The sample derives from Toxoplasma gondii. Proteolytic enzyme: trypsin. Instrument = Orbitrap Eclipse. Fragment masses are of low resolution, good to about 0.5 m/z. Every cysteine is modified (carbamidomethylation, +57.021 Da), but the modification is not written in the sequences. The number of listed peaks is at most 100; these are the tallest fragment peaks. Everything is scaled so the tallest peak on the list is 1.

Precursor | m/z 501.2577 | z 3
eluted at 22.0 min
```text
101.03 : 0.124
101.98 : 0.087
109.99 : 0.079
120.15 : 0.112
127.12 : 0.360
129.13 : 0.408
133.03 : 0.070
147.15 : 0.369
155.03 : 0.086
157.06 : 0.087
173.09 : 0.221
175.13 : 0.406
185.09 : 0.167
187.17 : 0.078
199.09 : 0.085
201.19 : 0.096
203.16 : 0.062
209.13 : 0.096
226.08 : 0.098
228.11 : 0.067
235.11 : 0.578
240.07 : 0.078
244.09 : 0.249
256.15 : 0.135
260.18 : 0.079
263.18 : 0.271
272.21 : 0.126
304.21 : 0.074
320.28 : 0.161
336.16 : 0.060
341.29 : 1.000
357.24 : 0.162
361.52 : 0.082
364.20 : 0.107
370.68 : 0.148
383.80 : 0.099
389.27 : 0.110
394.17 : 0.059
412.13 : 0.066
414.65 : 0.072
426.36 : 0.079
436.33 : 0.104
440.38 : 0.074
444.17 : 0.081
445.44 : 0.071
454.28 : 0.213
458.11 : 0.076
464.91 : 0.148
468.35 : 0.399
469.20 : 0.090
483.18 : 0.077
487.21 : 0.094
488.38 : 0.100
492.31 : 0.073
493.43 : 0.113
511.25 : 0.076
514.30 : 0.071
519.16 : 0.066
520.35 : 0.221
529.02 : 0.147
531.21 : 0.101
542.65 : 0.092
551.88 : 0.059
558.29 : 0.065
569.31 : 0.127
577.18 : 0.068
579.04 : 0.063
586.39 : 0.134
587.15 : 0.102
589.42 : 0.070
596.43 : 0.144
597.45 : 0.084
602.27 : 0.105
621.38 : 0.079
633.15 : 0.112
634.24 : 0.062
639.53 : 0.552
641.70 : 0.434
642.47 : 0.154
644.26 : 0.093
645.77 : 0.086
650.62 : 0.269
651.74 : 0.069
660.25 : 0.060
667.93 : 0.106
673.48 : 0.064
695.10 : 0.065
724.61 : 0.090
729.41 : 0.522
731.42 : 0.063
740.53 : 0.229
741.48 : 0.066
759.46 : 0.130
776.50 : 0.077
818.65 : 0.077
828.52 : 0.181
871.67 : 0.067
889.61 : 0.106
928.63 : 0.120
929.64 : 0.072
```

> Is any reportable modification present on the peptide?
None to report.

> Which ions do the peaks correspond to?
y1 +R (175.13); y2 +P (272.21); y4 +PV (468.35); y4++ (235.11); y5 +K (596.43); y6 +Q (724.61); y7 +F (871.67); y7++ (436.33); y8 +G (928.63); y8++ (464.91); y9++ +Q (529.02); y10++ +D (586.39); y11++ +Q (650.62); b2 +AM (203.16); b2-H2O (185.09); imm. F (120.15); y4 isotope (469.20); y8 isotope (929.64)

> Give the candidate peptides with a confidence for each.
AMQDQGFQKPVPR - high

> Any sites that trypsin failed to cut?
Count: 0.

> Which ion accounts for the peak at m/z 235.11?
The peak at m/z 235.11 comes from y4++, that is, the last 4 residues (PVPR), charge 2+.

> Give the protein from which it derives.
Uncharacterized protein (TGME49_228770, S8F1K1), residues 93 to 105.